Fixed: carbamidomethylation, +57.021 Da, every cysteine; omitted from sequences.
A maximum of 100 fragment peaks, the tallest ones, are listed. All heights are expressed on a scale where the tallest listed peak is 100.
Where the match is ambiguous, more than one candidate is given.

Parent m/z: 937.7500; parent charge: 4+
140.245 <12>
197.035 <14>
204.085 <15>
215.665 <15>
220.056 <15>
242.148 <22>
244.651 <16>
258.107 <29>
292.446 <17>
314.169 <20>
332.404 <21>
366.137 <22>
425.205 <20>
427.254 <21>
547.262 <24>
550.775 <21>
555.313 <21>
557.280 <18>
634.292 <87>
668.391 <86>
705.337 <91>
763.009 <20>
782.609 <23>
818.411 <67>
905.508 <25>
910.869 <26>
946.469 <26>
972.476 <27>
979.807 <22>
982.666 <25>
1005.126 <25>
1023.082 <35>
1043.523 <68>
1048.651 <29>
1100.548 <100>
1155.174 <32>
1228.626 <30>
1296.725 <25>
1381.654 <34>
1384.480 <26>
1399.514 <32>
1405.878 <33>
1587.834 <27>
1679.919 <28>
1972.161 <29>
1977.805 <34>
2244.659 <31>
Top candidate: EALLQLPLAVQEELLSLVQEASSGQGPGALASWEGR picked at isotope +1
Certainty: 90%
Other candidates: none in contention
Molecular formula: C165H268N44O55
Theoretical neutral mass: 3745.9527 Da
Backbone bonds with an ion: 12 of 35
Protein: Protein KHNYN (KHNYN, O15037)
Position in protein: 177-212
Order taken from the database: E1-L3, P7-V10, Q11-Q25, G28-A29, W33-R36
Peak assignments:
ion	m/z
y11	1100.55
y6	705.34
y5	634.29
b6	668.39
y10	1043.52
y7	818.41
b10	1048.65
QE internal	258.11
y31-H2O(2+)	1587.83
y9	946.47
y4	547.26
LQ internal	242.15
b4	427.25
y11(2+)	550.78
b5	555.31
b3	314.17

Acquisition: In terms of species, the sample is from Homo sapiens. Proteins were proteolysed with trypsin. Fragmentation = HCD.